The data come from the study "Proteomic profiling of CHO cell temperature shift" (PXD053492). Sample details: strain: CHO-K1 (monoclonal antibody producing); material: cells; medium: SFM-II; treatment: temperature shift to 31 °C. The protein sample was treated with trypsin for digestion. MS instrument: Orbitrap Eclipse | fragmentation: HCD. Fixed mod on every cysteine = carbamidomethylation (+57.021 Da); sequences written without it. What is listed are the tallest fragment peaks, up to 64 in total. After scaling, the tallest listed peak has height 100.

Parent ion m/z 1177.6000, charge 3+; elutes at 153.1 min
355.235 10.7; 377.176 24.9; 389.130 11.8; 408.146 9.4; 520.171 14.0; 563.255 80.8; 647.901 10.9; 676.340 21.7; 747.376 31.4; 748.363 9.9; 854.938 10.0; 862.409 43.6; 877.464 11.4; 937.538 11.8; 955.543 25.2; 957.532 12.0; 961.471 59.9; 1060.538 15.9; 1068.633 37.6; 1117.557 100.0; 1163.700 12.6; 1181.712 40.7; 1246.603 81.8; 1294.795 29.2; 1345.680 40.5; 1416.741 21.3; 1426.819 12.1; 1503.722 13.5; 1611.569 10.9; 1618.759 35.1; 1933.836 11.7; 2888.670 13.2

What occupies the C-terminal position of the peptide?
Arginine (R)

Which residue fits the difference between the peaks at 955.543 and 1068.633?
The observed gap, 113.090, agrees with the residue mass of leucine or isoleucine (L/I), 113.084.

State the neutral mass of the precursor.
The calculation (m/z − 1.00728) × 3 returns 3529.778 Da.

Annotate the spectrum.
ion	m/z
y3	377.176
y4	563.255
y5	676.340
y6	747.376
y7	862.409
y8	961.471
y9	1060.538
y10	1117.557
y11	1246.603
y12	1345.680
y14	1503.722
y15	1618.759
b4	355.235
b10	955.543
b11	1068.633
b12	1181.712
b13	1294.795
b10-H2O	937.538
b12-H2O	1163.700
int(DSAD)	389.130

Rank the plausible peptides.
LGLALGTESLLLLMDSADVDSAVEGVVDAIWSDR
Match confidence: 0.99
Could also be: -

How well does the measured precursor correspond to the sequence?
The calculated m/z comes out at 1177.6027, for an error of -2.3 ppm.

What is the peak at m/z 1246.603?
For m/z 1246.603, the assignment is y11: the last 11 residues (EGVVDAIWSDR), charge 1+.

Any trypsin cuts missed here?
Missed cleavages: none.

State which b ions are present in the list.
b4, b10, b11, b12 and b13.